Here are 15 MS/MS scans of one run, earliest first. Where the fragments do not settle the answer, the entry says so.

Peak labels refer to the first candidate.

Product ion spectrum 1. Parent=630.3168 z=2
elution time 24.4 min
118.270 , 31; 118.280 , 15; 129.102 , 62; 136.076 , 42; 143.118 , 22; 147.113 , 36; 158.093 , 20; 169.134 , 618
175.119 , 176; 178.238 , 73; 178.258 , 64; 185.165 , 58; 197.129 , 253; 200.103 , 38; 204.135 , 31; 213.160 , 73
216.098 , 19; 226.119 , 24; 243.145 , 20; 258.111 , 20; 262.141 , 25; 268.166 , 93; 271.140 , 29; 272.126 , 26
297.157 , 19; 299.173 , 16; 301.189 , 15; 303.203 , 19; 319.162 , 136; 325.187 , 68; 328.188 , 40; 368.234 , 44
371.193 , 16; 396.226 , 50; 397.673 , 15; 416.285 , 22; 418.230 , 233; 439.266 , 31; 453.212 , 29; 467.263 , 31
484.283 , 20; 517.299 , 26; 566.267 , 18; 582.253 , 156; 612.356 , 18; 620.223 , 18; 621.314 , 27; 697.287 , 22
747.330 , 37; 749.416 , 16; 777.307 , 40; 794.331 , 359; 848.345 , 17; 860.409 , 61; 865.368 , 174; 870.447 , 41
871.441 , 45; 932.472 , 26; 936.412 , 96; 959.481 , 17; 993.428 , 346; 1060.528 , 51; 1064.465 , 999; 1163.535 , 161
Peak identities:
y1-NH3 158.093
y1 175.119
b2 200.103
p-H2O++ 621.314
y6 747.330
y7 860.409
y8 959.481
y9 1060.528
Putative peptide: QATVLNEEEAR
Match confidence: 55%

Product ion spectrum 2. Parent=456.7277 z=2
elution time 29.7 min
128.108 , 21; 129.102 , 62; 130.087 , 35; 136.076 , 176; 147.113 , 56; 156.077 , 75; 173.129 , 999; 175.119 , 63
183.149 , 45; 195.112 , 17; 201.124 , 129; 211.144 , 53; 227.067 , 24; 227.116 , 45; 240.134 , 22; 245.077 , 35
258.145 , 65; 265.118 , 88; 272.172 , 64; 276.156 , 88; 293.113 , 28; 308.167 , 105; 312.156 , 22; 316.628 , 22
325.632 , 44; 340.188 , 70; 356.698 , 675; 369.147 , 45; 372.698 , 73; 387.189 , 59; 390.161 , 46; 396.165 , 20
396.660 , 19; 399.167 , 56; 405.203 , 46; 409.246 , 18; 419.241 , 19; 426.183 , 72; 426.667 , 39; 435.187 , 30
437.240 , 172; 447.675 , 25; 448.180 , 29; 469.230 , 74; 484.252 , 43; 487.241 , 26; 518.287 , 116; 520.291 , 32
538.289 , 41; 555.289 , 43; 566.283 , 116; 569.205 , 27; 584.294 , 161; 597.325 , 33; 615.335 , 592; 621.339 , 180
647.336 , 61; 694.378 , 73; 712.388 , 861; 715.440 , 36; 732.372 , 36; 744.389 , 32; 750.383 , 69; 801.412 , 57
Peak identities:
y1 156.077
b2-H2O 227.067
y2 227.116
b2 245.077
y5 484.252
y6 555.289
Putative peptide: EDIAGSIAH
Match confidence: 55%

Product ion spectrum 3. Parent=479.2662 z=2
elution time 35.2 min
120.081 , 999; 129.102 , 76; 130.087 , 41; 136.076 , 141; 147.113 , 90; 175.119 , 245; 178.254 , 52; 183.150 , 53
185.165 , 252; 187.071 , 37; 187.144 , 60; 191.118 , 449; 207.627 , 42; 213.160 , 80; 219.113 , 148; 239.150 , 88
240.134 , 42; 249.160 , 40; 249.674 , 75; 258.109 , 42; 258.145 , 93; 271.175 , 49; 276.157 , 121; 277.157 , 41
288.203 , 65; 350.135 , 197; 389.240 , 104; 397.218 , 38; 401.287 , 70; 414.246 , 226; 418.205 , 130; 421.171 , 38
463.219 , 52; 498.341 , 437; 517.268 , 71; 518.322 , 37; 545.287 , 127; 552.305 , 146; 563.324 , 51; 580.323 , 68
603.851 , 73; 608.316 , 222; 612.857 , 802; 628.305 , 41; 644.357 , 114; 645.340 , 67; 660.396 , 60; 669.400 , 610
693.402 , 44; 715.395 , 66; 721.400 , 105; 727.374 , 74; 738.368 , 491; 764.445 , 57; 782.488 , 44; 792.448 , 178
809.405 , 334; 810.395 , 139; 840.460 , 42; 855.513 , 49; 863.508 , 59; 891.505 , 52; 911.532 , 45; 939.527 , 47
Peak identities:
y1 175.119
y4++ 207.627
y4-NH3 397.218
y4 414.246
y5 545.287
y6 644.357
y7 715.395
Putative peptide: ELAVMPAAR
Match confidence: 75%

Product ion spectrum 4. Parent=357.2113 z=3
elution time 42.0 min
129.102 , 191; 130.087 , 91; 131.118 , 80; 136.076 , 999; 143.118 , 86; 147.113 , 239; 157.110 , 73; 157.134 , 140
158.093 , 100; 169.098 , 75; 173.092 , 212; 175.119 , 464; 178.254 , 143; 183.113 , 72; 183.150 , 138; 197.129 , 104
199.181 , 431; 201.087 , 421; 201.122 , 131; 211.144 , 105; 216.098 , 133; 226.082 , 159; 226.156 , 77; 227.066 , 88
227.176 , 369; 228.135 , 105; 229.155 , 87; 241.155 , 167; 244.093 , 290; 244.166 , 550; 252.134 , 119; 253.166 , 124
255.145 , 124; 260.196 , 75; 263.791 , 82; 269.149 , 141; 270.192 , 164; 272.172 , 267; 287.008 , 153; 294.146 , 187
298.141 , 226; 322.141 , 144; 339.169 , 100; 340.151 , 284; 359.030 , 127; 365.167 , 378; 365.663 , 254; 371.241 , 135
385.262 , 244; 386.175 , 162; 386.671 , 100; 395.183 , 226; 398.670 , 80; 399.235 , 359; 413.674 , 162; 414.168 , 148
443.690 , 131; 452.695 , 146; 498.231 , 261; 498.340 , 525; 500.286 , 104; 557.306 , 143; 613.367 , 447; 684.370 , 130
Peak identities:
y1-H2O 157.110
y1-NH3 158.093
y1 175.119
b2-NH3 253.166
y2-NH3 255.145
b2 270.192
y2 272.172
a3 371.241
b3 399.235
y4 500.286
y5 557.306
b6 684.370
Putative peptide: RIELGDLPR picked at isotope +1
Match confidence: 99%
Calculated mass: 1067.6087 Da

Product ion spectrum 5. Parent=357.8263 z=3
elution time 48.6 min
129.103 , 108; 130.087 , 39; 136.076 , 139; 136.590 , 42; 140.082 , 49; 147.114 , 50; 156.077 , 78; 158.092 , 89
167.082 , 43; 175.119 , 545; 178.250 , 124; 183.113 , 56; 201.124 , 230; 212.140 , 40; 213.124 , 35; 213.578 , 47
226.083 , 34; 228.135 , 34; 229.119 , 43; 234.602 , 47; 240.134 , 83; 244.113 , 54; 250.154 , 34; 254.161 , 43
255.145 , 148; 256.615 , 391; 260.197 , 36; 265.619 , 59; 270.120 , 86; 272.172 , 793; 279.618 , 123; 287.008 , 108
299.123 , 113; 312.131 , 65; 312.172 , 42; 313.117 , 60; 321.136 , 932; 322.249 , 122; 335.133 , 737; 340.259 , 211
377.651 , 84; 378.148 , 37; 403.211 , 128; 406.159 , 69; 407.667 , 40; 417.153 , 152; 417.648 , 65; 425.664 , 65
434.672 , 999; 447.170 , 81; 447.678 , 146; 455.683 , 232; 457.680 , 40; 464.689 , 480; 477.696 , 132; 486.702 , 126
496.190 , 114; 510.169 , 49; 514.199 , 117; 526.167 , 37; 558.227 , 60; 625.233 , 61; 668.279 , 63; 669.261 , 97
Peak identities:
a2 129.103
y2++ 136.590
y1-NH3 158.092
y1 175.119
b3-H2O 240.134
y2-H2O 254.161
y2-NH3 255.145
y2 272.172
y3 403.211
y6++ 407.667
y8-H2O++ 477.696
y8++ 486.702
b6 669.261
Putative peptide: VGTMIEMPR, carrying a calcium ion in place of two protons (+37.947 Da) at an undetermined site
Match confidence: 90%

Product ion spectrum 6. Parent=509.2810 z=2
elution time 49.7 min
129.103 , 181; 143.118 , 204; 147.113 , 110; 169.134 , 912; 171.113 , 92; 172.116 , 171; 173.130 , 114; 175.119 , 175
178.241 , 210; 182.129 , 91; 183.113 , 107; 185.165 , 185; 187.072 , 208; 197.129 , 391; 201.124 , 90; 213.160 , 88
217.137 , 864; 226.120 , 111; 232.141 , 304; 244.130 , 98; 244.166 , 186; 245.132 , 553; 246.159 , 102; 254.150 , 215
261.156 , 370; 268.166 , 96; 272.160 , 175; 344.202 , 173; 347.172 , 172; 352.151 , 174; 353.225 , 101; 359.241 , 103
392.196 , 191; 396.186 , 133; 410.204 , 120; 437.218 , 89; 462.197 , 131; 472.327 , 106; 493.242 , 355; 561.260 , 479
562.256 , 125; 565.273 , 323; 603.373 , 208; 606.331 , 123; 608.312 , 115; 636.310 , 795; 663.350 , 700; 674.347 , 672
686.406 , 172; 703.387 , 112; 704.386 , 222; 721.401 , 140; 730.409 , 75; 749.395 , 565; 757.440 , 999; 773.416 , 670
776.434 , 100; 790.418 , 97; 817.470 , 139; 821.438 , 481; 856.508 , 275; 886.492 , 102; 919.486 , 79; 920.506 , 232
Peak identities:
a2 169.134
y1 175.119
b2 197.129
y2 246.159
b3 268.166
y3 359.241
y4 472.327
y5 603.373
y6-CH4SO 686.406
y7-CH4SO 757.440
y7 821.438
y8-CH4SO 856.508
y8 920.506
Putative peptide: PVAM[Oxidation]MLLAR
Match confidence: 90%
Runners-up: PVAMM[Oxidation]LLAR - 10%
These differ only in where the modification sits.
Calculated mass: 1016.5511 Da
Protein's organism: Moorella thermoacetica

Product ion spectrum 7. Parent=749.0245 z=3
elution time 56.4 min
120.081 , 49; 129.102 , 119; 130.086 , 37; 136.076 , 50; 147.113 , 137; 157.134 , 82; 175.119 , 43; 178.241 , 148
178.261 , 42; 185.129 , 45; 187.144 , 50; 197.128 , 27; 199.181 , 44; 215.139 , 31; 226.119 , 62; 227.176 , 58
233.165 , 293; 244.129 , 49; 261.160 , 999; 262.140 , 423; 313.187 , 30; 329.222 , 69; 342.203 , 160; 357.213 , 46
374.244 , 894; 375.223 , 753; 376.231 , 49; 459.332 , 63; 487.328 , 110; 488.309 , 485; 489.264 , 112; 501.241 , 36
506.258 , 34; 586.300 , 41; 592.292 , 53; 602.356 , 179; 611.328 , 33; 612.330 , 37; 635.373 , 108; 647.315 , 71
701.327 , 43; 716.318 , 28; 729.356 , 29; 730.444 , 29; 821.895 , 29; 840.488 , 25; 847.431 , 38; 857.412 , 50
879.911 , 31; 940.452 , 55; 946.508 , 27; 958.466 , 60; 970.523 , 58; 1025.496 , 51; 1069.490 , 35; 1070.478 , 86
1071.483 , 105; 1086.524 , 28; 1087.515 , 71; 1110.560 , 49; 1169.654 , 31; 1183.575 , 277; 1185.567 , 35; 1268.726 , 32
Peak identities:
immonium F 120.081
y1-H2O 129.102
y1-NH3 130.086
y1 147.113
a2 187.144
b2-H2O 197.128
b2 215.139
y3-NH3 357.213
y3 374.244
y10-NH3++ 592.292
y15++ 821.895
y8 940.452
y9 1087.515
y10-NH3 1183.575
Putative peptide: LTTGNN[Deamidated]GEAANIFGHQDENLK picked at isotope +1
Match confidence: 60%
Runners-up: LTTGN[Deamidated]NGEAANIFGHQDENLK picked at isotope +1 - 10%; LTTGNNGEAAN[Deamidated]IFGHQDENLK picked at isotope +1 - 10%

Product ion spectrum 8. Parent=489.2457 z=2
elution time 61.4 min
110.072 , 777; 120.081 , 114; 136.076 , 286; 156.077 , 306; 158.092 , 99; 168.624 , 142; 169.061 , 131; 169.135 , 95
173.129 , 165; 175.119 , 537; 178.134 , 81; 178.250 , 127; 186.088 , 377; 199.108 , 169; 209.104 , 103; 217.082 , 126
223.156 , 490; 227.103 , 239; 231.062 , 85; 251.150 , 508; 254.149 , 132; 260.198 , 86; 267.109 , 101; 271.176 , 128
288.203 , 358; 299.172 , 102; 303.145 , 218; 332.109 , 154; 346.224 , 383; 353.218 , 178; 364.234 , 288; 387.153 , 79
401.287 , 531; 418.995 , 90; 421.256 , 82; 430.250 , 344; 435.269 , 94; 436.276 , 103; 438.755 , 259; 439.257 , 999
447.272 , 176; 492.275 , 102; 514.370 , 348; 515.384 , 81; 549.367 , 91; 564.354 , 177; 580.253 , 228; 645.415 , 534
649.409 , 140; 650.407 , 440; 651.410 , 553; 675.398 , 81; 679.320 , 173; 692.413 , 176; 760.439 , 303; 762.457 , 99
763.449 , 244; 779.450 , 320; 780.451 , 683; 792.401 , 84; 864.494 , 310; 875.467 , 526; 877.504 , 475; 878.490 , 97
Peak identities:
immonium H 110.072
immonium F 120.081
immonium Y 136.076
y1 156.077
a2 158.092
b2-NH3 169.061
b2 186.088
a3 271.176
b3 299.172
y2 303.145
y4 580.253
y5 679.320
y6 792.401
Putative peptide: ANLVNYFH
Match confidence: 70%

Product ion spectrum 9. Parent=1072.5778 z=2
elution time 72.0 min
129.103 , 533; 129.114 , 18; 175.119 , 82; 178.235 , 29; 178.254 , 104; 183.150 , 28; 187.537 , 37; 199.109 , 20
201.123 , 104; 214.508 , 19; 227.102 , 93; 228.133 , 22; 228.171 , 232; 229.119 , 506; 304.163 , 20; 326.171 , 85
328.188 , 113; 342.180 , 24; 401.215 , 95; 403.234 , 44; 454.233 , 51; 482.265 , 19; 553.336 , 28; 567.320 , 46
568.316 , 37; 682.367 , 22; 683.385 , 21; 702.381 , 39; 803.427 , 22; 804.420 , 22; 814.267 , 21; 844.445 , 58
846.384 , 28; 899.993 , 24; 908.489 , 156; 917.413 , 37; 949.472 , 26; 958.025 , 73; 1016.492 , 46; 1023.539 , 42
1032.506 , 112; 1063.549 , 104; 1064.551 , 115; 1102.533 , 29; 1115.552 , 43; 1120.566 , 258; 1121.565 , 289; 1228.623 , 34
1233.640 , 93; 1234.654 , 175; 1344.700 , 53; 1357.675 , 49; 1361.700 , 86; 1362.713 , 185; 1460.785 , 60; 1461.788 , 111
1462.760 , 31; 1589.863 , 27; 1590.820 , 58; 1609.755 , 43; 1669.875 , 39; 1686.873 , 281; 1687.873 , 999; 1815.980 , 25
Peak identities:
immonium R 129.114
y1 175.119
internal PE-CO 199.109
a2 201.123
internal PE 227.102
internal VK 228.171
b2 229.119
y2 304.163
internal PEV 326.171
b3 328.188
y3 403.234
b5 553.336
b6 682.367
y6 702.381
y7 803.427
y15++ 844.445
y16++ 908.489
y8-NH3 949.472
y17++ 958.025
y9 1063.549
y9 13C 1064.551
y10-H2O 1102.533
y10 1120.566
y10 13C 1121.565
y11 1233.640
y11 13C 1234.654
y12-H2O 1344.700
y12 1362.713
y14 1590.820
y15-H2O 1669.875
y15 1687.873
y16 1815.980
Putative peptide: VEVKPEVQ[Deamidated]LGPYTGLEVER picked at isotope +1
Match confidence: 75%
Runners-up: VEVKPEVQLGPYTGLEVER picked at isotope +2 - 15%
A deamidated peptide is hard to tell from a heavier isotope of the unmodified one.

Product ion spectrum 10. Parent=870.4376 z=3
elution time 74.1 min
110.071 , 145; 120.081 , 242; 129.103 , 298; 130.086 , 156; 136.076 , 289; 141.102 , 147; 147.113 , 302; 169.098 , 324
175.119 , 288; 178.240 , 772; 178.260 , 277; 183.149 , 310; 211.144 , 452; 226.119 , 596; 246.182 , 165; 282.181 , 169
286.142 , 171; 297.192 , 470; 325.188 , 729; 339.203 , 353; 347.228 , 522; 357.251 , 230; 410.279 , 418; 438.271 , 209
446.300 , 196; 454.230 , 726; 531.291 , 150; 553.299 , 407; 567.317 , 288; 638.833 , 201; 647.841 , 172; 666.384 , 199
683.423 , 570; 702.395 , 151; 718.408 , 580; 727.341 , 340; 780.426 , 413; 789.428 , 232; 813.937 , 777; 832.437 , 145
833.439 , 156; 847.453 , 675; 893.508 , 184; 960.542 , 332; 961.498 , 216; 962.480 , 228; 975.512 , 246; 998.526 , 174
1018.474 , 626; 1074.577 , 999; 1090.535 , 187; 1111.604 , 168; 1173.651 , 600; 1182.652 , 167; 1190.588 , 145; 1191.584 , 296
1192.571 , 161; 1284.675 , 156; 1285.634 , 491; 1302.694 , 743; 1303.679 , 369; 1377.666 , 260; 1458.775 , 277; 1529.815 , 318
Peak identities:
immonium H 110.071
immonium Y 136.076
y1 175.119
b4++ 226.119
y5 727.341
b8 789.428
b9 975.512
y8 1018.474
b10 1074.577
y11 1285.634
Putative peptide: LAEHPAVAWVSYPGLPGHPYYER
Match confidence: 90%
Calculated mass: 2608.2863 Da
Protein's organism: Moorella thermoacetica
Cleavage: one end was not made by the enzyme

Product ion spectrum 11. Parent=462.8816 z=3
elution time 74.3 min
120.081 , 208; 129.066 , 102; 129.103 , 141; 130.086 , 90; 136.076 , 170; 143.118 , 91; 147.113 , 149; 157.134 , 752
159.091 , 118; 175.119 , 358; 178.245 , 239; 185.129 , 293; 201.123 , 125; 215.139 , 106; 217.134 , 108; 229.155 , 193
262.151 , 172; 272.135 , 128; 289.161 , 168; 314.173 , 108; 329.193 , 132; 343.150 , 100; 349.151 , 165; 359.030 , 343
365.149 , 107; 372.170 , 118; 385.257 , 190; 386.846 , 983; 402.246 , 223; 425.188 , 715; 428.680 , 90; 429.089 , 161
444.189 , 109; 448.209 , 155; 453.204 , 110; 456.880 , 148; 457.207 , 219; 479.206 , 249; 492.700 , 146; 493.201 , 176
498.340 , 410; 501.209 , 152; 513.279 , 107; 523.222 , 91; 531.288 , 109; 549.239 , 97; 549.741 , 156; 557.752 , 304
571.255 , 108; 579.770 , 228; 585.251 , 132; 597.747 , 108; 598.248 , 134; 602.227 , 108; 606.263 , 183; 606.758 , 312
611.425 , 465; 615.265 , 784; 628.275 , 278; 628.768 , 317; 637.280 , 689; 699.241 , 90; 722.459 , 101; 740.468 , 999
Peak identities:
immonium F 120.081
y1 175.119
a2 201.123
y2-NH3 272.135
y2 289.161
y8+++ 349.151
y9+++ 386.846
y3 402.246
y10+++ 425.188
p-H2O+++ 456.880
p-NH3+++ 457.207
y8++ 523.222
y9-NH3++ 571.255
y9++ 579.770
y10-H2O++ 628.275
y10-NH3++ 628.768
y10++ 637.280
Putative peptide: LDLNTFNEINR, carrying a calcium ion in place of two protons (+37.947 Da) at an undetermined site
Match confidence: 90%

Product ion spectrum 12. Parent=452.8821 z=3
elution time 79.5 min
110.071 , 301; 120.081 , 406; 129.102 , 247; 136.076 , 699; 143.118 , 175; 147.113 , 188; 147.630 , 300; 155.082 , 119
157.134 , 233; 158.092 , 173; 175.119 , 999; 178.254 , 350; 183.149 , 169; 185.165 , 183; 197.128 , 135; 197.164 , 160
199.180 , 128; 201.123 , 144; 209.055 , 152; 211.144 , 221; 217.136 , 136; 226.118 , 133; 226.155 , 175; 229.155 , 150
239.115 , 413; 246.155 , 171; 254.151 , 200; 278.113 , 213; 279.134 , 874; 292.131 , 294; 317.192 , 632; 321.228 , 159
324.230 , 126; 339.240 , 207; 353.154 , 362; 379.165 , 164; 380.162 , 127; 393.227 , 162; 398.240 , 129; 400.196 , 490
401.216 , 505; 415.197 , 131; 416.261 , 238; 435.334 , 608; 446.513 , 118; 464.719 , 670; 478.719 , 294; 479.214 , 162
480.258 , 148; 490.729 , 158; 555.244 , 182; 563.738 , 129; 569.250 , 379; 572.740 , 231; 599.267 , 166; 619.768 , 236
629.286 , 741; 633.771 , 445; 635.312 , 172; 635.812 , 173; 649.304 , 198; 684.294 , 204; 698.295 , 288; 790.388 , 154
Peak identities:
immonium F 120.081
y1-NH3 158.092
y1 175.119
a2 185.165
y3 401.216
y9-H2O++ 563.738
y9++ 572.740
y10++ 629.286
Putative peptide: VLQFMGLEPER + a calcium ion in place of two protons (+37.947 Da) (site open)
Match confidence: 40%

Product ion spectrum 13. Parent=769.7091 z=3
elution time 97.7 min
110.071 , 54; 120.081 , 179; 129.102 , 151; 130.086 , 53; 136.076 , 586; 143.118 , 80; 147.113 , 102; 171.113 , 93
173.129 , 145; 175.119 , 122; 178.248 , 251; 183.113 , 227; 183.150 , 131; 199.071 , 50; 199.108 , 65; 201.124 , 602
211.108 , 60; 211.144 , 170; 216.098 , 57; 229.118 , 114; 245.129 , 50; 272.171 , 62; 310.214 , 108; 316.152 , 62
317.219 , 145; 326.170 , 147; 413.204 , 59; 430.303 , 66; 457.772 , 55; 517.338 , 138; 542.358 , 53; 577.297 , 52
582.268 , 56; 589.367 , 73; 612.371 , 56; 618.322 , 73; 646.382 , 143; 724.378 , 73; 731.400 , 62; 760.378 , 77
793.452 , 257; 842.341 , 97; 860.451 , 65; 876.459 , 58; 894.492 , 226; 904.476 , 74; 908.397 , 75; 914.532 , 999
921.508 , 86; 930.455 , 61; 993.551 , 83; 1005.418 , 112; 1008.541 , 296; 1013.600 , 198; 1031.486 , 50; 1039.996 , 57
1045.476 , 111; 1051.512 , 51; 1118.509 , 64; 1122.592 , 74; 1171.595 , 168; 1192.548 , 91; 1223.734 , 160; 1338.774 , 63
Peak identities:
immonium F 120.081
y1-H2O 129.102
y1-NH3 130.086
immonium Y 136.076
internal LG-CO 143.118
y1 147.113
internal LG 171.113
a2 201.124
b2-H2O 211.108
internal SQ 216.098
b2 229.118
a3 316.152
y3 317.219
y4 430.303
y5 517.338
y10-H2O++ 577.297
y6 646.382
y12++ 724.378
y7 793.452
b8-H2O 842.341
y8-NH3 904.476
y8 921.508
y16-NH3++ 930.455
b9-H2O 1005.418
y9 1008.541
y18-NH3++ 1031.486
y18++ 1039.996
b10-H2O 1118.509
y10 1171.595
Putative peptide: EVN[Deamidated]SEGKDYLYSQFESLGLK
Match confidence: 85%
Calculated mass: 2306.0954 Da

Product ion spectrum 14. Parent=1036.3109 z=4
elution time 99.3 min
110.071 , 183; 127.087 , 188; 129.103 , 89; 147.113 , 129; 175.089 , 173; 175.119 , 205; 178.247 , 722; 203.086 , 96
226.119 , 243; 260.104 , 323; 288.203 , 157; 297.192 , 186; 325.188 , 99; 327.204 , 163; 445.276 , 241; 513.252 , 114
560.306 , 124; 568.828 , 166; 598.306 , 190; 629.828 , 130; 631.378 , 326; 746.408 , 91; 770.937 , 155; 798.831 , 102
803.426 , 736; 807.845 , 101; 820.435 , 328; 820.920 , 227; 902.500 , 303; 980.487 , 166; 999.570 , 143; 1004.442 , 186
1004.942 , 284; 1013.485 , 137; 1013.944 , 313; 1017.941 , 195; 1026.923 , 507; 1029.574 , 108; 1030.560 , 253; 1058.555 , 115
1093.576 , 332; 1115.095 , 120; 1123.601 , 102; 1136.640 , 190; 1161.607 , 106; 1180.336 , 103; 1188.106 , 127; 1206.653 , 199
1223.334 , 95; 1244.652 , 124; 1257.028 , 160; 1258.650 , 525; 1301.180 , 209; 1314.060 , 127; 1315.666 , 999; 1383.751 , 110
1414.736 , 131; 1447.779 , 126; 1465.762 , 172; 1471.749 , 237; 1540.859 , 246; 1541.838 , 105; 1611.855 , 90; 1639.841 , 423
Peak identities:
immonium H 110.071
y1-H2O 129.103
y1 147.113
a2 175.089
b2 203.086
b3 260.104
internal NLV 327.204
y10-NH3++ 560.306
y10++ 568.828
y14++ 770.937
y9 999.570
b21++ 1123.601
y10 1136.640
y32+++ 1180.336
b22++ 1188.106
y33+++ 1223.334
b23++ 1244.652
y34+++ 1257.028
b24++ 1301.180
y14 1540.859
b15 1611.855
Putative peptide: AMGLTETEIERPIIGVVNAHNELIPGHIHLNNLVEAVK picked at isotope +1
Match confidence: 90%
Calculated mass: 4140.2154 Da
Protein's organism: Moorella thermoacetica

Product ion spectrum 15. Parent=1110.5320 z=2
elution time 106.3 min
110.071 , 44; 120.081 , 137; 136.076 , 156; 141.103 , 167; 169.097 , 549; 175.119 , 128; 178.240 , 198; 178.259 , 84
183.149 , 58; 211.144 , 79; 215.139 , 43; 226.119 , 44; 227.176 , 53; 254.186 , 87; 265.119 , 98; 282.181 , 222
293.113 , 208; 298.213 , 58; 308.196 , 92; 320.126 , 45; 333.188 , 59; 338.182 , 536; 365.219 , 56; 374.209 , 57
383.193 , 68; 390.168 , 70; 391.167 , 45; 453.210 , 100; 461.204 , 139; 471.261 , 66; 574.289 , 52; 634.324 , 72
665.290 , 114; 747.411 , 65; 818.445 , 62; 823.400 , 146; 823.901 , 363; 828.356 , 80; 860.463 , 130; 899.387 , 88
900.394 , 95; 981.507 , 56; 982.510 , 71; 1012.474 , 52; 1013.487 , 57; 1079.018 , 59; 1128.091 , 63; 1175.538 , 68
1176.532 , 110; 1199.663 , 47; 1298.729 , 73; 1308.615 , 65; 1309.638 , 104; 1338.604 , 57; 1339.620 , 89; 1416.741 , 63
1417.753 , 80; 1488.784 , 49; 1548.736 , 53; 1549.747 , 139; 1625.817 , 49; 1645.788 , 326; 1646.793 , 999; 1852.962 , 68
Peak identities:
immonium Y 136.076
y1 175.119
a2 265.119
internal PAI 282.181
b2 293.113
internal IPP 308.196
y2 338.182
internal PLY 374.209
b3 390.168
y3 453.210
b4 461.204
internal PPLY 471.261
b5 574.289
internal PPLYY 634.324
y5 665.290
internal PPLYYL 747.411
y13++ 823.400
y13++ 13C 823.901
y6 828.356
y7 899.387
y7 13C 900.394
y8 1012.474
y9 1175.538
y9 13C 1176.532
y10 1338.604
y12 1548.736
y12 13C 1549.747
y13 1645.788
y13 13C 1646.793
Putative peptide: YEPAIPPLYYLAYPDDYR picked at isotope +1
Match confidence: 90%
Calculated mass: 2218.0623 Da

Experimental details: The sample analysed here came from Moorella thermoacetica ATCC 39073. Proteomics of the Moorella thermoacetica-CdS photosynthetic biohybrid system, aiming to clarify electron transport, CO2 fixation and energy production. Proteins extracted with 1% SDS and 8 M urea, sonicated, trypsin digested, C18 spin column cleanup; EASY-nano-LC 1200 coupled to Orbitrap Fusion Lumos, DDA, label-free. Recorded for this sample: strain: ATCC 39073. The digest was prepared with trypsin. Recorded with HCD fragmentation (instrument: Orbitrap Fusion Lumos).